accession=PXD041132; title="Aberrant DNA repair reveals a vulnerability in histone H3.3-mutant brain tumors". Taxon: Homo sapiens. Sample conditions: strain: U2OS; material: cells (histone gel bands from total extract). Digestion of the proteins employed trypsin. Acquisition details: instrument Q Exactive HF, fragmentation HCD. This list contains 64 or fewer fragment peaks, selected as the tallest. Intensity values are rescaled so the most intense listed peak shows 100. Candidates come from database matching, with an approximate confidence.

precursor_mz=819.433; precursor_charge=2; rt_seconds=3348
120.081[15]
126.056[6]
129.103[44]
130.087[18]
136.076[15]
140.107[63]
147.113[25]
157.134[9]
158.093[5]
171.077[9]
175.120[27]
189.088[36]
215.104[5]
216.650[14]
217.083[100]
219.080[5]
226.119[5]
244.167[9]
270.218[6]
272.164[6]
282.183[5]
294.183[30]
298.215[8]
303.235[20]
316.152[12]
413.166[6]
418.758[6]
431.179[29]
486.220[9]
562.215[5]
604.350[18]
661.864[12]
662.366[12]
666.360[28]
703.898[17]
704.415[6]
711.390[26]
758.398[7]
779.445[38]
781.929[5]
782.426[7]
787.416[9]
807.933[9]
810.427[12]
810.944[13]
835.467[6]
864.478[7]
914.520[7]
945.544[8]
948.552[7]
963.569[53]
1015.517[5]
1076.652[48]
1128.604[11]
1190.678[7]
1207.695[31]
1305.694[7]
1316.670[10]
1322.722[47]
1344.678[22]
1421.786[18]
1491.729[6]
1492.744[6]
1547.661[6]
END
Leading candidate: SEVDMLK[Propionyl]IRSEFK
Chance of being right: 0.90
Modified residues: propionylation on K7
Elemental formula: C72H120N18O23S
Monoisotopic mass: 1636.8494 Da
Intensity explained: 64%
Backbone bonds with an ion: 10 of 12
Observed mass: 1636.851 Da
Order not shown by the fragments: S1-E2, S10-E11
Fragment ions: 120.081 (imm F); 129.103 (y1-H2O); 130.087 (y1-NH3); 147.113 (y1); 189.088 (a2); 215.104 (int. VD); 217.083 (b2); 270.218 (int. LK[Propionyl]-CO); 294.183 (y2); 298.215 (int. LK[Propionyl]); 316.152 (b3); 413.166 (b4-H2O); 431.179 (b4); 562.215 (b5); 604.350 (y9^2); 661.864 (y10^2); 662.366 (y10^2 13C); 666.360 (y5); 779.445 (y6); 810.427 (prec-H2O^2); 963.569 (y7); 1076.652 (y8); 1128.604 (b9); 1207.695 (y9); 1305.694 (y10-NH3); 1322.722 (y10); 1344.678 (b11); 1421.786 (y11)